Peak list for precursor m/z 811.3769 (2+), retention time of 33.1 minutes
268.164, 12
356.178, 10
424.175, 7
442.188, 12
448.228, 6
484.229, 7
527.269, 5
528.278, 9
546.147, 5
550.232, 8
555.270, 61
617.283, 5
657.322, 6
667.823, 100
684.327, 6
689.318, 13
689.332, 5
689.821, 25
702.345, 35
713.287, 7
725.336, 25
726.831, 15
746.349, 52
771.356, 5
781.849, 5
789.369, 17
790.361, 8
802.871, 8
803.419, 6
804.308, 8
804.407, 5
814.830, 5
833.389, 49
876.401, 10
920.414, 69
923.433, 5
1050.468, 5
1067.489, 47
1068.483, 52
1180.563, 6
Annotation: 550.23: y4 | 746.35: y6 +PV | 833.39: y7 +S | 920.41: y8 +S | 1067.49: y9 +F | 1180.56: y10 +I | 667.82: y12++ +PG | 725.34: y13++ +D | 442.19: b5 | 555.27: b6 +I | 702.35: b7 +F | 789.37: b8 +S | 876.40: b9 +S | 1050.47: y9-NH3 | 424.18: b5-H2O | 684.33: b7-H2O | 771.36: b8-H2O | 802.87: precursor-NH3++ | 268.16: int(PGI)
Peptide candidates: {"ATDPGIFSSPVC[+57.0215]TNR": 0.99}
Modifications: carbamidomethylation on C12 | Elemental formula: C68H108N20O24S | Theoretical neutral mass: 1620.7566 Da | Error: -10.7 ppm | Backbone bonds with an ion: 8 of 14 | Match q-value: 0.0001 | Neutral mass: 1620.739 Da

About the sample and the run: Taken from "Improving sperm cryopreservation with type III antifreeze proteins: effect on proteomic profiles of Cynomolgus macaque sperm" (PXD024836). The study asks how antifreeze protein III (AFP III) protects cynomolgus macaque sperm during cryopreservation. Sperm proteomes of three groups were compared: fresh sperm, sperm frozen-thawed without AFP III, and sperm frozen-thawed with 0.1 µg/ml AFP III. Experimental condition: organism: Macaca fascicularis; material: sperm. The protease used was trypsin. Analysis was carried out on timsTOF Pro.